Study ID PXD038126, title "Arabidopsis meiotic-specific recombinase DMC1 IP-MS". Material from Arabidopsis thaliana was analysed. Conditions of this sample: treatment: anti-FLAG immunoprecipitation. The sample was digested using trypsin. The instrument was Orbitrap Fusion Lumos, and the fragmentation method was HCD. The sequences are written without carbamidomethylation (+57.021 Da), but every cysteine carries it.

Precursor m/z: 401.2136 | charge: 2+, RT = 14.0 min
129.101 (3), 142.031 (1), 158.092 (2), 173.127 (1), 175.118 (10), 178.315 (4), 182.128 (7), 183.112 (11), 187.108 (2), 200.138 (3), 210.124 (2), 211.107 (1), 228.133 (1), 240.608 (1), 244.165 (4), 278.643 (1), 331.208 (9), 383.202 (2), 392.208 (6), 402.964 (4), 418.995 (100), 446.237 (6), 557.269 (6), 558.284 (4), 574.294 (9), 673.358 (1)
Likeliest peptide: QVQDGVR - high, 99%
Molecular formula: C32H56N12O12; Share of listed intensity explained: 29%; Bonds covered: 5 of 6; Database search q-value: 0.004; Measured neutral mass: 800.413 Da; Residues whose order the peaks leave open: G5-V6
Peak annotations:
* 175.12 = y1
* 574.29 = y5
* 331.21 = y3
* 392.21 = prec-H2O++
* 446.24 = y4
* 557.27 = y5-NH3
* 200.14 = a2
* 210.12 = b2-H2O
* 158.09 = y1-NH3
* 673.36 = y6
* 278.64 = y5-H2O++
* 228.13 = b2
* 211.11 = b2-NH3